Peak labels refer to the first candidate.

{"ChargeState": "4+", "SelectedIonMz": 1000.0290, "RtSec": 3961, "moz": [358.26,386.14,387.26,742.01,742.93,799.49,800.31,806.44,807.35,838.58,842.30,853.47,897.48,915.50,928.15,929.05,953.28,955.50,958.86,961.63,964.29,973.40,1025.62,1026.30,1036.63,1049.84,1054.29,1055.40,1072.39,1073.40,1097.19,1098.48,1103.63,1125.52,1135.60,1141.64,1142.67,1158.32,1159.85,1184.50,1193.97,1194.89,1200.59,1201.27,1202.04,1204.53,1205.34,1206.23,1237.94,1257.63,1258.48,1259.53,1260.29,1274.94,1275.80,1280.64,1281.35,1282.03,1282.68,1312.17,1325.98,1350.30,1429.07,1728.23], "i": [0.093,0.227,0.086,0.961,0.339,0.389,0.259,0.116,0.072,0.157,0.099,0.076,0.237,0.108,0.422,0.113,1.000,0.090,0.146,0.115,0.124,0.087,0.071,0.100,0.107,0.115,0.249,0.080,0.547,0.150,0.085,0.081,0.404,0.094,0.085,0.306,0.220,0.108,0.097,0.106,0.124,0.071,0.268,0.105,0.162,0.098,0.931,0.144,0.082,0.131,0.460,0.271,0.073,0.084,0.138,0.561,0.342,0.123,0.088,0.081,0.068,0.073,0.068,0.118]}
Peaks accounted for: 358.26: a2 | 386.14: b2 | 742.01: y11^2 | 799.49: y12^2 | 806.44: b11^2 | 838.58: b6 | 842.30: b12^2 | 897.48: a7 | 928.15: b14^2 | 953.28: y22^3 | 964.29: y15^2 | 1025.62: b23^3 | 1054.29: y9 | 1055.40: y9 iso1 | 1072.39: y17^2 | 1097.19: y26^3 | 1098.48: b25^3 | 1125.52: y10 | 1141.64: b9 | 1142.67: b9 iso1 | 1158.32: y19^2 | 1193.97: y20^2 | 1200.59: b19^2 | 1258.48: b20^2 | 1429.07: y22^2
Shortlist:
- [+229.1629]-GVPILESTDIK[+229.1629]AGDSETLDDK[+229.1629]AMAFAGEC[+57.0215]LR, probability 99%
Mods: a TMT 6/10/11-plex tag on the N-terminus, a TMT 6/10/11-plex tag on K11, a TMT 6/10/11-plex tag on K21 and carbamidomethylation on C29 | Formula: C164[13C]12H289N40[15N]3O57S2 | Bonds covered: 14 of 30 | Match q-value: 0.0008 | Protein's organism: Pelagomonas calceolata | Observed mass: 3996.087 Da | Residues the ladder does not order: G1-V2, P3-L5, S7-D9, I10-K11, G13-D14, S15-E16, T17-D19, A24-F25, A26-R31

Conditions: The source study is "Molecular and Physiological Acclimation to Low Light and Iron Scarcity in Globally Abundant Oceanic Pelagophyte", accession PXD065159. Sample: Pelagomonas calceolata. The study examines how the marine pelagophyte Pelagomonas calceolata acclimates to combined iron and light limitation. Cultures grown at high or low light and iron replete, deplete, or iron-resupplied were sampled at day and night for TMT-labelled proteomics, pooled into five TMT 10-plex sets with internal reference channels and fractionated by high-pH chromatography. Conditions of this sample: strain: CCMP1756; material: cells; medium: Aquil synthetic seawater; mixed conditions: iron replete, deplete and resupply at high and low light, day and night, plus pooled reference; fraction: 9. Proteolysis was carried out with trypsin. Fragment spectra were generated by CID and measured on LTQ Orbitrap Velos. MS2 resolution: low (0.5 m/z tolerance).